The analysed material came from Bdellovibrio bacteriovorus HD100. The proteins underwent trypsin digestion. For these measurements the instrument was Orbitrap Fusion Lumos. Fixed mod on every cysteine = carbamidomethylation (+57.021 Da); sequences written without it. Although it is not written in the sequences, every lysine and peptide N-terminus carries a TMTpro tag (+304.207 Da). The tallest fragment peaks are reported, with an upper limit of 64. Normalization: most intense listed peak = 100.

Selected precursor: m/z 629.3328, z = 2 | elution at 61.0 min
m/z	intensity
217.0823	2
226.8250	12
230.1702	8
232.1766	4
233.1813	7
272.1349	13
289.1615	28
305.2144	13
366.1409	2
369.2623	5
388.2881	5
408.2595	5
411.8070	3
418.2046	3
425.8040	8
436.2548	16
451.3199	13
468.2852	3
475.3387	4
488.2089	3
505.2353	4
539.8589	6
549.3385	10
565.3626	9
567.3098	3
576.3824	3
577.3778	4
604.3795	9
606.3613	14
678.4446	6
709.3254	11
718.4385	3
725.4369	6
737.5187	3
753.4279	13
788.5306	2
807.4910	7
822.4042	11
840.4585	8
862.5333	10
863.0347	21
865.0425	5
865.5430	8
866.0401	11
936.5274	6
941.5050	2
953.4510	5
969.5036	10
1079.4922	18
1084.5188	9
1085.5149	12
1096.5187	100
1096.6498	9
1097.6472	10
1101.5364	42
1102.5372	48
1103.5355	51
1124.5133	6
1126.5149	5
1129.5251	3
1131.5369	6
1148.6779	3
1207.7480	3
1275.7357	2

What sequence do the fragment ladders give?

The precursor sits at m/z 629.3328 with charge 2+, so the neutral mass is 1256.651 Da.

y series (read from the C-terminus; start 19.018, water plus a proton):
y2 289.1615: +270.1437 = a gap that fits N + R (order open)
y3 418.2046: +129.0431 = E
y4 505.2353: +87.0307 = S
y6 709.3254: +204.0901 = a gap that fits F + G (order open)
y7 822.4042: +113.0788 = L/I
Remaining mass between the last y ion and MH+: 435.25 = M with the terminal +304.21

b series, read from the N-terminus, beginning at a proton (1.007):
b1 436.2548: +435.2475 = M with the terminal +304.21
b2 549.3385: +113.0837 = L/I
b3 606.3613: +57.0228 = G
b4 753.4279: +147.0666 = F
b5 840.4585: +87.0306 = S
b6 969.5036: +129.0451 = E
From the end of the b ladder to the whole peptide (MH+, less water): 270.14 = a gap that fits N + R (order open)

What the steps support is MLGFSE<270.1437>; they leave the rest open. I and L are not distinguished.

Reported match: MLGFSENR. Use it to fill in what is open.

Gap 270.1437 -> NR (270.144)
Peptide mass: 1256.651 Da (calculated).

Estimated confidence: 0.99
Peak identities: y2-NH3 at 272.1349; y2 at 289.1615; tag ion at 305.2144; a1 at 408.2595; y3 at 418.2046; b1 at 436.2548; y4-NH3 at 488.2089; y4 at 505.2353; b2 at 549.3385; b3 at 606.3613; y6 at 709.3254; a4 at 725.4369; b4 at 753.4279; y7 at 822.4042; b5 at 840.4585; a6 at 941.5050; b6 at 969.5036
Likely co-fragmented peptide: KIVEELNK [z=3] - y1 at 451.3199; y2 at 565.3626; y3 at 678.4446; y4 at 807.4910; y5 at 936.5274; y7 at 1148.6779; b5 at 1207.7480